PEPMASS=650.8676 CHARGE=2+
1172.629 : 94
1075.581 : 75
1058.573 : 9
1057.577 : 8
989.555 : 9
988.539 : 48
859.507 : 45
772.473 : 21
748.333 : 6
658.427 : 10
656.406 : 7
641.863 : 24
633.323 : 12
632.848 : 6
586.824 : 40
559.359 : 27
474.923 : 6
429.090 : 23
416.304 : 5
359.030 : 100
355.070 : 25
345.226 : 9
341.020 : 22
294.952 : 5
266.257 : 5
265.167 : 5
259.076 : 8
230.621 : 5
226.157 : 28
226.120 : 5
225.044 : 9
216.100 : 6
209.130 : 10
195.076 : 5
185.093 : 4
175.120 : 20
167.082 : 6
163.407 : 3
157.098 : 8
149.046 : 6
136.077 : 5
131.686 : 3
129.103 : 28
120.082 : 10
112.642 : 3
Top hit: KPSESNVTILGR 0.99
Molecular formula: C55H97N17O19 | Precursor mass error: +4.6 ppm | Cleavages seen: 9 of 11 | Protein: Polycomb protein EED (EED, O75530) | Taxon: Homo sapiens | Measured neutral mass: 1299.721 Da | Residues whose order the peaks leave open: T8-I9, L10-G11
Annotated peaks:
1172.629 : 94 = y11
1075.581 : 75 = y10
1058.573 : 9 = y10-18 13C
1057.577 : 8 = y10-18
989.555 : 9 = ?
988.539 : 48 = y9
859.507 : 45 = y8
772.473 : 21 = y7
748.333 : 6 = ?
658.427 : 10 = y6
656.406 : 7 = ?
641.863 : 24 = prec-18(2+)
633.323 : 12 = ?
632.848 : 6 = ?
586.824 : 40 = y11(2+)
559.359 : 27 = y5
474.923 : 6 = ?
429.090 : 23 = ?
416.304 : 5 = ?
359.030 : 100 = ?
355.070 : 25 = ?
345.226 : 9 = y3
341.020 : 22 = ?
294.952 : 5 = ?
266.257 : 5 = ?
265.167 : 5 = ?
259.076 : 8 = ?
230.621 : 5 = ?
226.157 : 28 = b2
226.120 : 5 = ?
225.044 : 9 = ?
216.100 : 6 = ?
209.130 : 10 = b2-17
195.076 : 5 = ?
185.093 : 4 = int. PS
175.120 : 20 = y1
167.082 : 6 = int. PS-18
163.407 : 3 = ?
157.098 : 8 = int. PS-28
149.046 : 6 = ?
136.077 : 5 = ?
131.686 : 3 = ?
129.103 : 28 = ?
120.082 : 10 = ?
112.642 : 3 = ?

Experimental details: Source organism: Homo sapiens. The fragments were produced by HCD.